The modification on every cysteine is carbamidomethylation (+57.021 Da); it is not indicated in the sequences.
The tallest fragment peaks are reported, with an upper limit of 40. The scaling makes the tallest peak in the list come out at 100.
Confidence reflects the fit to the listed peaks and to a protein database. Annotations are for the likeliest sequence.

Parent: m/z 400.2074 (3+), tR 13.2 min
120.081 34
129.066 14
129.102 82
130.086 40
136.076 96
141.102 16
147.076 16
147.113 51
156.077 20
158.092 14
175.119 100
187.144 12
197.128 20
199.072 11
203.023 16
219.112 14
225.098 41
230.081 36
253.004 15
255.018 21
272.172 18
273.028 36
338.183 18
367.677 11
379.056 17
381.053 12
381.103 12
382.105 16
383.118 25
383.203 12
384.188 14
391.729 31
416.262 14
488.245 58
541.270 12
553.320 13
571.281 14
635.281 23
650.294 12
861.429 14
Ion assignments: 147.113 -> y1 +K, 861.429 -> y7, 338.183 -> b3 +ISH, 129.102 -> y1-H2O, 130.086 -> y1-NH3
Leading candidate: ISHLQEEQSK
Assignment confidence: 60%
Measured neutral mass: 1197.600 Da

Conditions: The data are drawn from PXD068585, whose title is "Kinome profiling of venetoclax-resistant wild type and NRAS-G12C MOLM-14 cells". Material from Homo sapiens was analysed. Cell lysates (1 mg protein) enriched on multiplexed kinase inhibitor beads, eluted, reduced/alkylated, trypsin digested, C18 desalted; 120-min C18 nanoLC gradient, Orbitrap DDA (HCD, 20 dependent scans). Experimental condition: strain: MOLM-14; material: cells; genotype: NRAS G12C; extract: multiplexed kinase inhibitor bead enrichment. Digested with trypsin. Mass spectrometer: Q Exactive HF. Fragmentation method: HCD.